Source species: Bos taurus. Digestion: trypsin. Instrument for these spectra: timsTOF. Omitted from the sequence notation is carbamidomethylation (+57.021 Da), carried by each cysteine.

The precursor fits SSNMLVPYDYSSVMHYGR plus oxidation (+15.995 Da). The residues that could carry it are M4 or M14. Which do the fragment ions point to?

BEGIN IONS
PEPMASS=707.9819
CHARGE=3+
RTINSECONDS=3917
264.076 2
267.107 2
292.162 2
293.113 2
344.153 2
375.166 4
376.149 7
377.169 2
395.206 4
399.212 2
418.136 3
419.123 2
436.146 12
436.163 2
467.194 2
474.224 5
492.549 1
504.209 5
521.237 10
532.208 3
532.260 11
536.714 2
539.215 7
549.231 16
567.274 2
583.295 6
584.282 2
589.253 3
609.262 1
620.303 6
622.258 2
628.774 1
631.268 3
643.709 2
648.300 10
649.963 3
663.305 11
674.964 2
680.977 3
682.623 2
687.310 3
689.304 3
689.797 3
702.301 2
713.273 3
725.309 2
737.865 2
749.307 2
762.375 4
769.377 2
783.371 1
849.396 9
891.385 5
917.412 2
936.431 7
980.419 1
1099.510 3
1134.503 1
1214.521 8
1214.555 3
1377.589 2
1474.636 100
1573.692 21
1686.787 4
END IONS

With the modification on M4 there is a fit to b5+ at 549.231, y12+ at 1474.636 and y13+ at 1573.692; with it on M14 there is not. With the modification at M4, the peptide reads SSNM(ox)LVPYDYSSVMHYGR.

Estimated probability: 99%
Interpreted peaks: 375.166 [NM(ox)L internal] | 376.149 [PYD internal] | 395.206 [y3+] | 418.136 [b4-H2O+] | 419.123 [b4-NH3+] | 436.146 [b4+] | 521.237 [a5+] | 532.208 [b5-NH3+] | 532.260 [y4+] | 539.215 [PYDY internal] | 549.231 [b5+] | 620.303 [a6+] | 631.268 [b6-NH3+] | 648.300 [b6+] | 649.963 [y16+++] | 663.305 [y5+] | 689.304 [y11++] | 702.301 [parent-NH3+++] | 713.273 [PYDYSS internal] | 762.375 [y6+] | 849.396 [y7+] | 891.385 [b8-NH3+] | 917.412 [y15++] | 936.431 [y8+] | 1099.510 [y9+] | 1214.521 [y10+] | 1377.589 [y11+] | 1474.636 [y12+] | 1573.692 [y13+] | 1686.787 [y14+]